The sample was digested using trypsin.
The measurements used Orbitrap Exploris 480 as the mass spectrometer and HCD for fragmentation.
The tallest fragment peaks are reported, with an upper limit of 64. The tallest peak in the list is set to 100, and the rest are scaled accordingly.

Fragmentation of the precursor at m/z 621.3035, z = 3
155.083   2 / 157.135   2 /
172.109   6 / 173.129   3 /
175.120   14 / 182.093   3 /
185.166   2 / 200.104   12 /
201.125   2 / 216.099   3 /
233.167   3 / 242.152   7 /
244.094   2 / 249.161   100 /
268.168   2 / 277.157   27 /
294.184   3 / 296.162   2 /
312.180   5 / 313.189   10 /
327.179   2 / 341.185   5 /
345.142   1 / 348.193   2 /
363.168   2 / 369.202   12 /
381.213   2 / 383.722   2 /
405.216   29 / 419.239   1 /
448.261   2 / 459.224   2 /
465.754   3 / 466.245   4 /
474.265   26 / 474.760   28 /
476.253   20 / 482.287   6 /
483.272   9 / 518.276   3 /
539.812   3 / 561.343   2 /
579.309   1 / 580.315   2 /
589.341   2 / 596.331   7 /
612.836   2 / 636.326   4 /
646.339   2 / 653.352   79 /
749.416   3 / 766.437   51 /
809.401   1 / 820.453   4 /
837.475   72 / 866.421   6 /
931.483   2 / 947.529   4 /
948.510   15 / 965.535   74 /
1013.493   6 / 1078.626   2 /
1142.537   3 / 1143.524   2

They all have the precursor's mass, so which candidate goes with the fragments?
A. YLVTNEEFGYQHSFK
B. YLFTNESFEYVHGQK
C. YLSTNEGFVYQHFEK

Choice A, YLVTNEEFGYQHSFK.

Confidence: 0.90
Peak identities: [(249.161, "a2"), (277.157, "b2"), (294.184, "y2"), (345.142, "int TNE"), (381.213, "y3"), (518.276, "y4"), (646.339, "y5"), (809.401, "y6"), (866.421, "y7"), (1013.493, "y8"), (1142.537, "y9")]